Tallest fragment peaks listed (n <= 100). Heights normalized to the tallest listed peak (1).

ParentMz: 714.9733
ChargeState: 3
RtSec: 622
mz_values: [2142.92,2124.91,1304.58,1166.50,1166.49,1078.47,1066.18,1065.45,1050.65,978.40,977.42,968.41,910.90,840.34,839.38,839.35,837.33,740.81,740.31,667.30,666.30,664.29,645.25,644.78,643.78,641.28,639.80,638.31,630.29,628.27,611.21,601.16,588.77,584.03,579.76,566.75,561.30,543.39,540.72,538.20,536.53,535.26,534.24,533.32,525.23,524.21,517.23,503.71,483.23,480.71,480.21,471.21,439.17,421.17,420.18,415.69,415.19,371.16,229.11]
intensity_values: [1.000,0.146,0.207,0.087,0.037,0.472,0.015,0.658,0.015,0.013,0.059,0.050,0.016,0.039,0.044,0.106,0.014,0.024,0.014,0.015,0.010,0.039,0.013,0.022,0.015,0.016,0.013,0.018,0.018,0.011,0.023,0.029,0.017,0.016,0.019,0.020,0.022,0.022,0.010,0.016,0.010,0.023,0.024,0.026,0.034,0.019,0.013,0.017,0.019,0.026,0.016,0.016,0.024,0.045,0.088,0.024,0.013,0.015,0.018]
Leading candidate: KGGEYEPSETPEPDSDYSR
Confidence: 90%
Modified residues: none | Theoretical neutral mass: 2141.9025 Da | Precursor mass error: -2.1 ppm | Intensity explained: 77% | Backbone bonds with an ion: 6 of 18 | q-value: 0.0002 | Order not shown by the fragments: K1-Y5, P7-E9, P13-R19
Assignments:
839.35,y7
420.18,y7²⁺
968.41,y8
1065.45,y9
1166.50,y10
740.31,y13²⁺
535.26,b5
664.29,b6
977.42,b9
1078.47,b10
1304.58,b12
524.21,y9-H2O²⁺
415.69,b8-H2O²⁺
480.21,b9-H2O²⁺
480.71,b9-NH3²⁺
579.76,b11-NH3²⁺
643.78,b12-H2O²⁺
2142.92,precursor
641.28,internal PSETPE
740.81,y13²⁺ 13C

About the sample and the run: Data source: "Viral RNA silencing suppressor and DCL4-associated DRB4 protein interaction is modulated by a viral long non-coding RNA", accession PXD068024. Sampled organism(s): Nicotiana benthamiana. Experimental condition: material: leaf; treatment: TurboID-EYFP-p14 (bait); extract: streptavidin enrichment of biotinylated proteins; dose: 200 µM biotin; time: 40 h post-infiltration plus 6 h biotin; method: timsTOF Pro 2, DDA. Proteins were subjected to digestion with trypsin.